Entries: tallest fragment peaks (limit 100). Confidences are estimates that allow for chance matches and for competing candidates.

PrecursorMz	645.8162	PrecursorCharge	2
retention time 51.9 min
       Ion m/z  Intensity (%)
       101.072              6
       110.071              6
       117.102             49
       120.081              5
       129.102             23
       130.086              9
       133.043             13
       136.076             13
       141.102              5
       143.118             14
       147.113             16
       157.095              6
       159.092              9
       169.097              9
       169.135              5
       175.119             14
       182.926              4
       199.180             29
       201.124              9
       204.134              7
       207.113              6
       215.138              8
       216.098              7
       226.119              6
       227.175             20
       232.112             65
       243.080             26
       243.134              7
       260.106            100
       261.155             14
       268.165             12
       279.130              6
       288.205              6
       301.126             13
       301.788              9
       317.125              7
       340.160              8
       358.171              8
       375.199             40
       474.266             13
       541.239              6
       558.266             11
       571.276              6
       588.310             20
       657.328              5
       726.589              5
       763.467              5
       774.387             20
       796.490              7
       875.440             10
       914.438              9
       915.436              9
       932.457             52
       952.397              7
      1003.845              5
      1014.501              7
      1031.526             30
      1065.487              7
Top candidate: VC(cam)VGTWNVNGGK (99%)
Mods: carbamidomethylation on C2; Formula: C55H87N17O17S; Monoisotopic mass: 1289.6187 Da; Precursor mass error: -0.6 ppm; Intensity explained: 57%; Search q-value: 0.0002; Stretches of unproven order: V1-C2
What each peak is: 147.113 = y1; 204.134 = y2; 261.155 = y3; 375.199 = y4; 474.266 = y5; 588.310 = y6; 774.387 = y7; 875.440 = y8; 932.457 = y9; 1031.526 = y10; 260.106 = b2; 129.102 = y1-H2O; 130.086 = y1-NH3; 358.171 = y4-NH3; 915.436 = y9-NH3; 1014.501 = y10-NH3; 232.112 = a2; 157.095 = internal VG; 301.126 = internal WN; 133.043 = imm C(cam); 159.092 = imm W

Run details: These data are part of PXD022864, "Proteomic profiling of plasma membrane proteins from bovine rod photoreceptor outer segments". Species listed for the study: Bos taurus and Mus musculus. Sample conditions: material: retina serial section; section number: 5. Proteolysis was carried out with trypsin. MS2 spectra: HCD, acquired on Q Exactive HF.